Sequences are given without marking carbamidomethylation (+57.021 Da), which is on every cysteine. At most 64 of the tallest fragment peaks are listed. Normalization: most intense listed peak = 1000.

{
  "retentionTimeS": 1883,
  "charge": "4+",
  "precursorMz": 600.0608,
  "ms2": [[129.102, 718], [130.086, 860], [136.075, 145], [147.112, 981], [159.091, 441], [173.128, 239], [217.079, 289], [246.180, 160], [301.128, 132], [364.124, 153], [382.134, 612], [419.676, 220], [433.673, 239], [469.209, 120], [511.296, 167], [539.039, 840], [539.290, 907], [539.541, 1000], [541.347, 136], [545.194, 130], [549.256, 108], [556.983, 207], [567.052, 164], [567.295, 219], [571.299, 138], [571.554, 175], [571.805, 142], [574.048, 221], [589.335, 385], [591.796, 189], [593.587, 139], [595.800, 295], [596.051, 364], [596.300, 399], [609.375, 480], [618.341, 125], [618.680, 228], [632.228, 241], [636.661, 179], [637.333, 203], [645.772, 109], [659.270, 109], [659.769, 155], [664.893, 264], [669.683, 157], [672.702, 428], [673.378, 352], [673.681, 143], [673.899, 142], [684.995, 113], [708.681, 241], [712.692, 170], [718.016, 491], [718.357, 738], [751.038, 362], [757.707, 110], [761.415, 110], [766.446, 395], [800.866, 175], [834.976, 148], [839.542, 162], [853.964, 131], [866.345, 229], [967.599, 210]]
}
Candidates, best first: {"DEHYSPHWQHLQQLRPVVK": 0.99}
Mods: none | Monoisotopic mass: 2396.2138 Da | Precursor error: +0.1 ppm | Bond coverage: 14 of 18 | Taxon: Caenorhabditis elegans | Neutral mass: 2396.214 Da | Order taken from the database: W8-Q9, Q13-P16
Annotation: y17++++ iso2 (539.541); y1 (147.112); y17++++ iso1 (539.290); y1-NH3 (130.086); y17++++ (539.039); y1-H2O (129.102); b3 (382.134); b17+++ (718.016); y10++ (609.375); immonium W (159.091); y16+++ (672.702); parent-NH3++++ iso2 (596.300); y12++ (766.446); y14+++ (589.335); parent-NH3++++ iso1 (596.051); b18+++ (751.038); parent-NH3++++ (595.800); a2 (217.079); y11-NH3++ (664.893); b5 (632.228); y3++ (173.128); b7++ (433.673); b7 (866.345); y15+++ iso1 (618.680); y8 (967.599); y13+++ (556.983); y18++++ iso1 (571.554); y12+++ (511.296); y7 (839.542); y2 (246.180); b10++ iso1 (659.769); b3-H2O (364.124); y13++ (834.976); immonium Y (136.075); y18++++ iso2 (571.805); y18++++ (571.299); internal-HY (301.128); b4 (545.194); y15+++ (618.341); b16+++ (684.995); b10++ (659.270); internal-PHWQ (549.256)

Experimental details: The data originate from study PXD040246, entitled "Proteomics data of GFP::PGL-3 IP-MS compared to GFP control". The sample material stems from Caenorhabditis elegans. Conditions of this sample: material: embryos; treatment: heat stress (26 °C); extract: GFP-Trap immunoprecipitation. Protease used: trypsin. Fragment spectra were generated by HCD and measured on Orbitrap Exploris 480.